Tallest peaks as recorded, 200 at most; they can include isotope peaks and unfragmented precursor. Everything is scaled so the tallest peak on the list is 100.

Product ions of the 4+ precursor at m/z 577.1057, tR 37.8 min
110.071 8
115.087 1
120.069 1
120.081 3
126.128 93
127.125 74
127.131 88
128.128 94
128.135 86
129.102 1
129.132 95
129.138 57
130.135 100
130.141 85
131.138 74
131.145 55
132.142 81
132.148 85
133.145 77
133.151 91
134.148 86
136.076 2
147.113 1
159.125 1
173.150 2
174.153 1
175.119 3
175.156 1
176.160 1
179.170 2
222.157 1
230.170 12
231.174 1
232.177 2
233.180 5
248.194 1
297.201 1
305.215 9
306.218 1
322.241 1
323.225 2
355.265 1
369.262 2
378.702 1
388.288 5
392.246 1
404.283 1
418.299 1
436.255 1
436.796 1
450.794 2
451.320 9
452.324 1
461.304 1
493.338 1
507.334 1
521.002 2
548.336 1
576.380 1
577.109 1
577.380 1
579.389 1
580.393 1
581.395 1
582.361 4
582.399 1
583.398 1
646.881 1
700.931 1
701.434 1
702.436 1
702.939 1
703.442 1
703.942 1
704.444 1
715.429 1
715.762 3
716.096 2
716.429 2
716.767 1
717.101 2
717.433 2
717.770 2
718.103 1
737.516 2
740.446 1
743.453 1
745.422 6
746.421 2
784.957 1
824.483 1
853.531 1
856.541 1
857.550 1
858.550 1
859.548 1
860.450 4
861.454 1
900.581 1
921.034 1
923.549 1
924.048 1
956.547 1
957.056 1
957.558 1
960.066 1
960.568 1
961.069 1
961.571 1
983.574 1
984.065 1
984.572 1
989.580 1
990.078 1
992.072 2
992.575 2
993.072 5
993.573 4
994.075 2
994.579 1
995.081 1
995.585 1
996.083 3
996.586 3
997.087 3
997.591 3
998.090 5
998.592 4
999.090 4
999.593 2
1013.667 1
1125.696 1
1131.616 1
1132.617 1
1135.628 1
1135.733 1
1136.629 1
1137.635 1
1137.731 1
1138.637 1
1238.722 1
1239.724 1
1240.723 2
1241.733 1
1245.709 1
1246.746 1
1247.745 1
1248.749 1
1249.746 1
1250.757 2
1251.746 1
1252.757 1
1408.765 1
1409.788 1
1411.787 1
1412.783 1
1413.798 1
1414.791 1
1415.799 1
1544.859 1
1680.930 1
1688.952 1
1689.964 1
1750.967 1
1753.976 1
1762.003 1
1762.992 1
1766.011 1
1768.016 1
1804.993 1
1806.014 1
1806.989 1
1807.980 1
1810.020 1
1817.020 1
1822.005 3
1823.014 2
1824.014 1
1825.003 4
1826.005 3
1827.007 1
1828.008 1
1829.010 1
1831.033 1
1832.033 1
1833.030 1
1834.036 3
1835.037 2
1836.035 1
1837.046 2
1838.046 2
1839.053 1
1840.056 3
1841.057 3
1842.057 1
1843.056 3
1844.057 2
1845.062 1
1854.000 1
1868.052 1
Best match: [+304.2071]-K[+304.2071]YIK[+304.2071]DYMK[+304.2071]
How sure: secure, 99%
Precursor error: -3.7 ppm | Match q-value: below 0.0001
Fragment ions:
m/z 451.320: y1
m/z 582.361: y2
m/z 745.422: y3
m/z 860.450: y4
m/z 646.881: y5²⁺
m/z 784.957: y7²⁺
m/z 737.516: b1
m/z 369.262: b1²⁺
m/z 900.581: b2
m/z 450.794: b2²⁺
m/z 1013.667: b3
m/z 507.334: b3²⁺
m/z 521.002: b5³⁺
m/z 853.531: b6-H2O²⁺
m/z 577.109: precursor⁴⁺
m/z 824.483: int. YIK[+304.2071]D
m/z 136.076: imm Y
m/z 305.215: intact tag
m/z 126.128: tag reporter
m/z 127.125: tag reporter
m/z 127.131: tag reporter
m/z 128.128: tag reporter
m/z 128.135: tag reporter
m/z 129.132: tag reporter
m/z 129.138: tag reporter
m/z 130.135: tag reporter
m/z 130.141: tag reporter
m/z 131.138: tag reporter
m/z 131.145: tag reporter
m/z 132.142: tag reporter
m/z 132.148: tag reporter
m/z 133.145: tag reporter
m/z 133.151: tag reporter
m/z 134.148: tag reporter
m/z 306.218: intact tag M+1
m/z 452.324: y1 M+1
m/z 746.421: y3 M+1
m/z 861.454: y4 M+1

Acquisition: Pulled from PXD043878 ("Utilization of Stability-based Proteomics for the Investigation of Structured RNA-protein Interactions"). The sample under study is from Homo sapiens. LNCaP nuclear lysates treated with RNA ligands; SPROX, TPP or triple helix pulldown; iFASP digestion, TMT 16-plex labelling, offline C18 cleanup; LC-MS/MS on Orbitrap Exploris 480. The sample was digested using trypsin. The instrument was Orbitrap Exploris 480, and the fragmentation method was HCD.